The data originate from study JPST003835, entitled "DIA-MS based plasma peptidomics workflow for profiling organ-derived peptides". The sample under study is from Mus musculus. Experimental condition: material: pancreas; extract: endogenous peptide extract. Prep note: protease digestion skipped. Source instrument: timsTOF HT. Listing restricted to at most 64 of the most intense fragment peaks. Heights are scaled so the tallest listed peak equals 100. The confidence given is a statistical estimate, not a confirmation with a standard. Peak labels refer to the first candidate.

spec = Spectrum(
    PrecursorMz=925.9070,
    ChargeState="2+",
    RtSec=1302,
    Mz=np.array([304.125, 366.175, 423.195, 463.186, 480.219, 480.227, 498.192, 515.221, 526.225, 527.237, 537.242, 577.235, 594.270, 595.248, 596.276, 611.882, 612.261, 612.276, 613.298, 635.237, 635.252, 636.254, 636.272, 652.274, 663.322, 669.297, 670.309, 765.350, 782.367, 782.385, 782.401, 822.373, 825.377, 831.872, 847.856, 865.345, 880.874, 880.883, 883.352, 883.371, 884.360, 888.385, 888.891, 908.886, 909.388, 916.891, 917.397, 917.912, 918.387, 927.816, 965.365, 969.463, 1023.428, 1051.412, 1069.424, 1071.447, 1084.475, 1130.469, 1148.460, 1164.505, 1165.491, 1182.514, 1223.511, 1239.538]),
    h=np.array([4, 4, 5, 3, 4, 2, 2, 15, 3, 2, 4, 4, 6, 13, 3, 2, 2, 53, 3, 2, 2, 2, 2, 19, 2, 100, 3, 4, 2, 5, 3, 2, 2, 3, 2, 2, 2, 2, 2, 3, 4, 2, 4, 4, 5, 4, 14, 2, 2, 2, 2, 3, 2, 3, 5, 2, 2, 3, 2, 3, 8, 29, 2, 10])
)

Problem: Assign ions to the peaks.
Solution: 304.13 y3, 515.22 y5, 612.28 y6, 669.30 y7, 782.39 y8, 526.23 b5, 883.35 b8, 1069.42 b9, 1182.51 b10, 1239.54 b11, 888.39 b16 2+, 498.19 y5-NH3, 595.25 y6-NH3, 652.27 y7-NH3, 765.35 y8-NH3, 636.27 b6-H2O, 865.35 b8-H2O, 1051.41 b9-H2O, 1164.51 b10-H2O, 1165.49 b10-NH3, 822.37 b15-H2O 2+, 916.89 prec-H2O 2+, 917.40 prec-NH3 2+, 366.18 internal GPPN, 537.24 internal PPNNN, 888.89 b16 2+ 13C

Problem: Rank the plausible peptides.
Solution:
1) [-17.0265]-QNGKDQNDWIGPPNNNG 0.99

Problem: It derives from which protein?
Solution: Pancreatic alpha-amylase 2a5 (Amy2a5, P00688), residues 361 to 377 (not unique: other genes encoding it, 3).

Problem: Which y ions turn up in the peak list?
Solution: y3, y5, y6, y7 and y8.

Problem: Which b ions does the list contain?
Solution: b5, b8, b9, b10, b11 and b16.